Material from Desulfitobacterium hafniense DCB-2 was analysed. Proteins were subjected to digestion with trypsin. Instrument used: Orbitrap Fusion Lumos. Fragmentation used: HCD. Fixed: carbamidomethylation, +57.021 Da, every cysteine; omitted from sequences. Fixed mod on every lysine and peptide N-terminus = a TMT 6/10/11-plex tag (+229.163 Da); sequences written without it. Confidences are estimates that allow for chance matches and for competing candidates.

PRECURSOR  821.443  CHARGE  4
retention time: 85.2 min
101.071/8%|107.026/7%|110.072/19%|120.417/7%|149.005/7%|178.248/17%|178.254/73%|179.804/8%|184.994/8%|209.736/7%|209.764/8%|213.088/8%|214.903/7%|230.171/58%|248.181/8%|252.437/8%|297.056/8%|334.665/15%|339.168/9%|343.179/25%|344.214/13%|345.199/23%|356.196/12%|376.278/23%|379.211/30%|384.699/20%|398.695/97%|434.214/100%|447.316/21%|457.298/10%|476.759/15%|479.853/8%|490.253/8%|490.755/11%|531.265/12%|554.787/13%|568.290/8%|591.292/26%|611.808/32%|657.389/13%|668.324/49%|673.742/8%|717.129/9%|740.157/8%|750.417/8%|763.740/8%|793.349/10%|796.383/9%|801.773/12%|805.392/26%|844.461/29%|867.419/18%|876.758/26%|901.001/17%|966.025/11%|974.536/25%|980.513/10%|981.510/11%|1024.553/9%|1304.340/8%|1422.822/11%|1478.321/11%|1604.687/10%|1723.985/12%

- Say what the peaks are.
  101.071	Q immonium
110.072	H immonium
230.171	intact tag
334.665	b4++
345.199	b1
356.196	int. IQN
376.278	y1
398.695	b5++
434.214	b6++
447.316	y2
490.755	b7++
531.265	b3
554.787	b8++
611.808	b9++
657.389	y7++
668.324	b4
750.417	y9++
796.383	b5
844.461	y11++
867.419	b6
901.001	y12++
966.025	y13-NH3++
974.536	y13++
980.513	b7
981.510	b7 iso1

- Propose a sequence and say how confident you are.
  - N(deam)EGHQAIQNIFISTADNEKEHAK, probability 95%

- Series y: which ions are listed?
  y1, y2, y7, y9, y11, y12 and y13.

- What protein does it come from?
  Rubrerythrin (Dhaf_0382, B8G1S6), residues 35 to 57.

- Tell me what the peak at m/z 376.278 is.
  Ion: y1. m/z: 376.278. Corresponds to the last residue (K), charge 1+.

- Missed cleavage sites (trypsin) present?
  Count: 1. Location: after K19.